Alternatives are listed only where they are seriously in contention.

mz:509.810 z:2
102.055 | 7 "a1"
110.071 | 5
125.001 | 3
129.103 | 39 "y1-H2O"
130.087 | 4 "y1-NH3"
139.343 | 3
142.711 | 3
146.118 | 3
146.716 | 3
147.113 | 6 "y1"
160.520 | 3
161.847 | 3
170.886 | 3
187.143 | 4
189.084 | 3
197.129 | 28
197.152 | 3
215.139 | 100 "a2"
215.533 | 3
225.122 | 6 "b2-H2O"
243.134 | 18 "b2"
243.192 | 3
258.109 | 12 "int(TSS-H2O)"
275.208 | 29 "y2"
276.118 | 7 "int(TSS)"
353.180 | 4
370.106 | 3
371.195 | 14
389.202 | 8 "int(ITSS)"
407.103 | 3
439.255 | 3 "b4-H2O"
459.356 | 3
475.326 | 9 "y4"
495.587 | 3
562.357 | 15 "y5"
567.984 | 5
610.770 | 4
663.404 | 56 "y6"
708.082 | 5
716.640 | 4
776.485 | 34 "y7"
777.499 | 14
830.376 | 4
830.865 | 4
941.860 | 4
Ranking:
1. EIITSSIKK (prob. 99%)
PTMs: none
Molecular formula: C45H83N11O15
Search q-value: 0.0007
Taxon: Homo sapiens

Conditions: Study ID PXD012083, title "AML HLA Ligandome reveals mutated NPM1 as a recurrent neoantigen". Species: Homo sapiens. Prep note: protease digestion skipped. Fragmented using HCD.